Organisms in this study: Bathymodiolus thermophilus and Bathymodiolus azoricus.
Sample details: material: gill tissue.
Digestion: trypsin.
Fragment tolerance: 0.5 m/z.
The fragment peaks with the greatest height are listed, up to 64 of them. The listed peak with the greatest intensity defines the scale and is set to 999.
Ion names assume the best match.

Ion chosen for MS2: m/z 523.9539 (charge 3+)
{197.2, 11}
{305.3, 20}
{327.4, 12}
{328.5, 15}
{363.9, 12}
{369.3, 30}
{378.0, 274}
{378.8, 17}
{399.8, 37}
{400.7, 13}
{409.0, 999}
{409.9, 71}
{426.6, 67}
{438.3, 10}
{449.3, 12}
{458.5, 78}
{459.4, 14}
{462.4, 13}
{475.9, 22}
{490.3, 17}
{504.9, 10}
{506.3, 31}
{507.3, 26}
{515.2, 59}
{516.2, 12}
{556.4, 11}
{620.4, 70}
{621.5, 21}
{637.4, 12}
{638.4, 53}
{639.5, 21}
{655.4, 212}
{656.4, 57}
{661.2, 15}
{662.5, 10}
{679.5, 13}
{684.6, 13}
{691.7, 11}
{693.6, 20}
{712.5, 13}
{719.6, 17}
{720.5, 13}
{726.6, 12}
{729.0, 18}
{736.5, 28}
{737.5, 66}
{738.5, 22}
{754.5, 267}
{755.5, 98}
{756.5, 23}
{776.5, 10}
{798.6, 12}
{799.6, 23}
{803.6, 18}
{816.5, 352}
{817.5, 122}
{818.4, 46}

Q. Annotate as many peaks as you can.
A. 620.4 is y6+, 816.5 is y8+ +PV, 409.0 is y8++, 458.5 is y9++ +V, 693.6 is y14++, 655.4 is b7+, 754.5 is b8+ +V, 378.0 is b8++, 426.6 is b9++ +P, 475.9 is b10++ +V, 638.4 is b7-NH3+, 736.5 is b8-H2O+, 621.5 is y6+ isotope, 639.5 is b7-NH3+ isotope, 656.4 is b7+ isotope, 755.5 is b8+ isotope, 817.5 is y8+ isotope

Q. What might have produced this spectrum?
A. IAENGAVVPVTVDASK
Match confidence: near certain
Other contenders: -

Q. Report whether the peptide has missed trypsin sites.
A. There are none.

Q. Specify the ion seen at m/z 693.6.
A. That peak, m/z 693.6, is y14++: the last 14 residues (ENGAVVPVTVDASK), charge 2+.

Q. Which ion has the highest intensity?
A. m/z 409.0 = y8++; the last 8 residues (PVTVDASK), charge 2+.

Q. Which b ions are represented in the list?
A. b7, b8, b9 and b10.